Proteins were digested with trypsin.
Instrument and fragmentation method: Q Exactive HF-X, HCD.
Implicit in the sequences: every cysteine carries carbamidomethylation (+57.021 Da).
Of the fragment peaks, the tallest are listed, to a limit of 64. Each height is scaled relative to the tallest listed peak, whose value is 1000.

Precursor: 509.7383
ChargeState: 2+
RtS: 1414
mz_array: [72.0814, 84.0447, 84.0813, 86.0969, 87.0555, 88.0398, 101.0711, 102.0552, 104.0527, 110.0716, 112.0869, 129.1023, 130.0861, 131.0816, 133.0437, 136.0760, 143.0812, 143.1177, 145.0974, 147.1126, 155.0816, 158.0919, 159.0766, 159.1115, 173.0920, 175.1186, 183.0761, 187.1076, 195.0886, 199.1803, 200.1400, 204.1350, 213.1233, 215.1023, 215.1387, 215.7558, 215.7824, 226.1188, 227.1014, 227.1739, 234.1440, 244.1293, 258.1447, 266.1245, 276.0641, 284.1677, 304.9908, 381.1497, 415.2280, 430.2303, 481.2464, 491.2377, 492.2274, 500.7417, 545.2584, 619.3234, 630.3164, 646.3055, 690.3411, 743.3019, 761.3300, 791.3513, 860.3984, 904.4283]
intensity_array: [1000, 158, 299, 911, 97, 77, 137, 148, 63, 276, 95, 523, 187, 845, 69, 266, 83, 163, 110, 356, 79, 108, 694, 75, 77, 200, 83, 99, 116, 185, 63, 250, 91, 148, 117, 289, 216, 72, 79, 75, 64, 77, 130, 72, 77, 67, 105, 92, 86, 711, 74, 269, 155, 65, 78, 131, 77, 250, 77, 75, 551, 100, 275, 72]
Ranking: {"SAVDTDPEGK": 0.99}
PTMs: none; Elemental formula: C41H67N11O19; Cleavages seen: 7 of 9; Observed mass: 1017.462 Da; Residues whose order the peaks leave open: S1-A2, P7-E8
Peak labels: immonium V = 72.0814; immonium E-H2O = 84.0447; immonium K-NH3 = 84.0813; immonium D = 88.0398; immonium E = 102.0552; y1-H2O = 129.1023; y1-NH3 = 130.0861; a2 = 131.0816; y1 = 147.1126; b2 = 159.0766; y2-NH3 = 187.1076; y2 = 204.1350; VD internal = 215.1023; PE internal = 227.1014; b3 = 258.1447; y4 = 430.2303; y5 = 545.2584; y6 = 646.3055; y7 = 761.3300; y8 = 860.3984